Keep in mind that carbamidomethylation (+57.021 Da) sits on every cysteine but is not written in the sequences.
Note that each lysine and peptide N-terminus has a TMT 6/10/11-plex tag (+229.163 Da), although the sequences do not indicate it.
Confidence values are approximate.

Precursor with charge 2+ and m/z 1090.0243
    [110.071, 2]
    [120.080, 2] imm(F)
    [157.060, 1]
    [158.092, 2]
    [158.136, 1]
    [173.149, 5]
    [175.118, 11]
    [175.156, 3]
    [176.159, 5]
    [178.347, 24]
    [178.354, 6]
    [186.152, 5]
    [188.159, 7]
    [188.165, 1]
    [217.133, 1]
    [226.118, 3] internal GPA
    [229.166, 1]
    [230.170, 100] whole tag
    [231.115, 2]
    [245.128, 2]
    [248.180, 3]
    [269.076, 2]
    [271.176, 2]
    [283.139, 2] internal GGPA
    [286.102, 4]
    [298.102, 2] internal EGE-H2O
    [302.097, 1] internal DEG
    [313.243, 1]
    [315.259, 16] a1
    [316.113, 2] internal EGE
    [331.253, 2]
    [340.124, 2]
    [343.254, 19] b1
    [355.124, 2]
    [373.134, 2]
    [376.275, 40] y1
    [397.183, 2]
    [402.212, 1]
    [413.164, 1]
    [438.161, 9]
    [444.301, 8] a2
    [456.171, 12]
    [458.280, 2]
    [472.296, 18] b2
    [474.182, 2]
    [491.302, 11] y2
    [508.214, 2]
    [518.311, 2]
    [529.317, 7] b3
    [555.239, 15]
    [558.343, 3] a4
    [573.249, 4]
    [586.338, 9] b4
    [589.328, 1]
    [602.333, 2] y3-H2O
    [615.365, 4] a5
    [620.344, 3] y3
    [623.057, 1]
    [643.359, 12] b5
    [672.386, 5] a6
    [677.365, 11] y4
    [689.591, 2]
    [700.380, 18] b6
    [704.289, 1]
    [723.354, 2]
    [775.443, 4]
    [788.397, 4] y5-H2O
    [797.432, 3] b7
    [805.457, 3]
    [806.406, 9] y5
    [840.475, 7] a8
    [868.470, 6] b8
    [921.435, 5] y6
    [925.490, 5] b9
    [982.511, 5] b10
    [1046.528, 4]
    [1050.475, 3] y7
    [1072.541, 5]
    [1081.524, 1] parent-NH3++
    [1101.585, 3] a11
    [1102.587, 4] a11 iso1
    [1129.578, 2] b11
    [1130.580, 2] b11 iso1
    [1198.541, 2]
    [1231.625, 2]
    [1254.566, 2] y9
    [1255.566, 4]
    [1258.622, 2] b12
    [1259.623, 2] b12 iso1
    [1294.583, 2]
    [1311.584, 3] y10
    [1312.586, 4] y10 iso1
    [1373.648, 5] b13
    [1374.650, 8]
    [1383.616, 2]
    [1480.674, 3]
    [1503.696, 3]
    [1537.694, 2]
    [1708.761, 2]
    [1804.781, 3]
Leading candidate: LEGGGGPAGGFEDEGEDK, near certain
PTMs: only the fixed ones
Elemental formula: C87[13C]8H145N21[15N]2O35
Precursor mass error: -6.5 ppm
Share of listed intensity explained: 65%
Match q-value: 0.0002
Source protein: ETS domain-containing transcription factor ERF (ERF, P50548)
Position in protein: 494-511
Observed mass: 2178.034 Da
Stretches of unproven order: none

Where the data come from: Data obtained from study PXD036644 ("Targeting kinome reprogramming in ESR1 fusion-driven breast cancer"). Species in the dataset: Homo sapiens and Mus musculus. Recorded for this sample: material: patient-derived xenograft tumor; clinical group: ER-positive breast cancer; fraction: 05. Digestion was done with trypsin. Note that the data were acquired on LTQ Orbitrap with HCD fragmentation.